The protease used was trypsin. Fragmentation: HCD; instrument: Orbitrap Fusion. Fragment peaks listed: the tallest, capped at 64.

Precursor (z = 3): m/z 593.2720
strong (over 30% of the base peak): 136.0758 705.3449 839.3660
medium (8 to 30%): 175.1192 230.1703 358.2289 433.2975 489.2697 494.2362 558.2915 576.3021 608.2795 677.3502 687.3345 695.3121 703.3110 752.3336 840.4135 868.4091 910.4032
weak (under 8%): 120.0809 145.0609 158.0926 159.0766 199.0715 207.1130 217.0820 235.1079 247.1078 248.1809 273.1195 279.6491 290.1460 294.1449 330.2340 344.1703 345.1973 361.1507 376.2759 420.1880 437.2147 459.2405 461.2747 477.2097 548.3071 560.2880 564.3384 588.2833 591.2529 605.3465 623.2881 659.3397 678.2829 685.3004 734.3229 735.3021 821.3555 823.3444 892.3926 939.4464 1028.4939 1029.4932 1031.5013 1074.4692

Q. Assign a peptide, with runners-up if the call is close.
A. (tmt)-QMSEYASGSNGFDR (0.99)

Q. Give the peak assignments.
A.
* 175.1192 = y1
* 290.1460 = y2
* 437.2147 = y3
* 494.2362 = y4
* 608.2795 = y5
* 695.3121 = y6
* 752.3336 = y7
* 839.3660 = y8
* 420.1880 = y8++
* 910.4032 = y9
* 358.2289 = b1
* 489.2697 = b2
* 576.3021 = b3
* 705.3449 = b4
* 868.4091 = b5
* 939.4464 = b6
* 158.0926 = y1-NH3
* 273.1195 = y2-NH3
* 477.2097 = y4-NH3
* 591.2529 = y5-NH3
* 678.2829 = y6-NH3
* 734.3229 = y7-H2O
* 735.3021 = y7-NH3
* 821.3555 = y8-H2O
* 892.3926 = y9-H2O
* 558.2915 = b3-H2O
* 687.3345 = b4-H2O
* 330.2340 = a1
* 461.2747 = a2
* 548.3071 = a3
* 677.3502 = a4
* 840.4135 = a5
* 145.0609 = int. SG
* 159.0766 = int. AS
* 199.0715 = int. SE-H2O
* 207.1130 = int. YA-CO
* 217.0820 = int. SE
* 235.1079 = int. YA
* 120.0809 = immonium F
* 136.0758 = immonium Y
* 230.1703 = cleaved tag

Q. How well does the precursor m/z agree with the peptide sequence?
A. The m/z calculates to 593.2719, so the error is +0.1 ppm.